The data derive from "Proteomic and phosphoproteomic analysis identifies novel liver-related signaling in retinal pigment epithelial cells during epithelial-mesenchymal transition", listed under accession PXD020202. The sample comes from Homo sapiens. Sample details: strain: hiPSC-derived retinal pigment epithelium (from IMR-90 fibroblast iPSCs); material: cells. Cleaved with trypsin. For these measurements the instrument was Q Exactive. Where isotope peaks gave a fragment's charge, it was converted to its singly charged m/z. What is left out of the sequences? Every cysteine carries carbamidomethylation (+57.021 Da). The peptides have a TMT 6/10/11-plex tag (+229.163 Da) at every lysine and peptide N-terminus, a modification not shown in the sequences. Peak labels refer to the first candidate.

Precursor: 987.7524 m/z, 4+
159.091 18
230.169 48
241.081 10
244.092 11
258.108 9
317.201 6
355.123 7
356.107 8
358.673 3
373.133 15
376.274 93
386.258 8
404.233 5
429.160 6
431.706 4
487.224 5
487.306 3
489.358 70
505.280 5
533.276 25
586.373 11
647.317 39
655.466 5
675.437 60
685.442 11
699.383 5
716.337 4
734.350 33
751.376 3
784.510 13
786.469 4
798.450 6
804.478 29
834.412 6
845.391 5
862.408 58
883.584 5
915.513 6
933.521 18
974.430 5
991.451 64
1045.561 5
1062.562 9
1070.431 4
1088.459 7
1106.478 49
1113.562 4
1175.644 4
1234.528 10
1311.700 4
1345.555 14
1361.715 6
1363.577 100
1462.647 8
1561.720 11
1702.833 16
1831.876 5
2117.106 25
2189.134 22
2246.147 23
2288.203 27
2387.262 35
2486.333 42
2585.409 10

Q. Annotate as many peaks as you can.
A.
b10 1363.577
y1 376.274
y2 489.358
b7 991.451
y3 675.437
b6 862.408
b8 1106.478
intact tag 230.169
y17 2486.333
b4 647.317
y16 2387.262
b5 734.350
y4 804.478
y15 2288.203
b3 533.276
b15 2117.106
b16 2246.147
y14 2189.134
y5 933.521
imm(W) 159.091
y12 1702.833
int(QED) 373.133
b10-H2O 1345.555
int(EN) 244.092
int(VVKE) 685.442
int(VKE) 586.373
b12 1561.720
y18 2585.409
b9 1234.528
int(QE) 258.108
y6 1062.562
b11 1462.647
int(QED-H2O) 355.123
b8-H2O 1088.459
y9 1361.715
a6 834.412
y5-H2O 915.513
b1 317.201
a3 505.280
b7-NH3 974.430
b2 404.233
int(VVVK) 655.466
int(KEPD) 699.383
y13 1831.876
y7 1175.644
b5-H2O 716.337
y4-H2O 786.469
int(KE) 487.306

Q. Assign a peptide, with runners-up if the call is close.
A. {"SSENSQEDQEVVVVKEPDEGELEEEWLK": "99%"}

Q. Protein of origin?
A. Rho GTPase-activating protein 18 (ARHGAP18, Q8N392), residues 88 to 115.

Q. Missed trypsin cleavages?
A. Yes: after K15 (1 in all).

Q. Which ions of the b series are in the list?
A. b1, b2, b3, b4, b5, b6, b7, b8, b9, b10, b11, b12, b15 and b16.